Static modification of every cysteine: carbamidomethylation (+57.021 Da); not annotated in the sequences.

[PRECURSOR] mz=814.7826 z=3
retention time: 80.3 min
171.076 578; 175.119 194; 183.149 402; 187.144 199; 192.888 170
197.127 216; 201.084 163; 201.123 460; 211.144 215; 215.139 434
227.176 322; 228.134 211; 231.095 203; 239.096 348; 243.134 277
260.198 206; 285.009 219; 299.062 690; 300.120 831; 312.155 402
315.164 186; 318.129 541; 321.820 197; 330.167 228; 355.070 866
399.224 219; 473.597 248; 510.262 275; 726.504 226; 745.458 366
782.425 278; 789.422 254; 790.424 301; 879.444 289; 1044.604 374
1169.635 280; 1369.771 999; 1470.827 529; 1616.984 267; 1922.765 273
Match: STEILESLVTPLDLADRESLLK
Reliability: 90%
Elemental formula: C107H184N26O38; Calculated mass: 2441.3265 Da; Error: -0.2 ppm; Explained intensity: 40%; Bond coverage: 7 of 21; Source protein: T-complex protein 1 subunit delta (RRG08_002631, A0AAE0Y5A4); Protein's organism: Elysia crispata; Measured neutral mass: 2441.326 Da; Residues whose order the peaks leave open: S1-E3, I4-V9, P11-D13, L14-D16, R17-S19, L21-K22
What each peak is: 1369.771 [y12], 300.120 [b3-18], 171.076 [b2-18], 318.129 [b3], 1470.827 [y13], 312.155 [internal-LES-18], 1044.604 [y9], 745.458 [y6], 1169.635 [y21-17(2+)], 330.167 [internal-LES], 260.198 [y2], 187.144 [y3(2+)]

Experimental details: Sample source (organism): Elysia crispata. Mucus extracted in Tris/urea/SDS buffer, reduced, alkylated, acetone-precipitated; SDS-PAGE, in-gel trypsin digestion; nanoLC (EASY-Spray C18, 120 min gradient) on Q Exactive Orbitrap MS/MS. Sample conditions: material: mucus; time: adult. For digestion, trypsin was used. Which instrument and fragmentation? Q Exactive and HCD.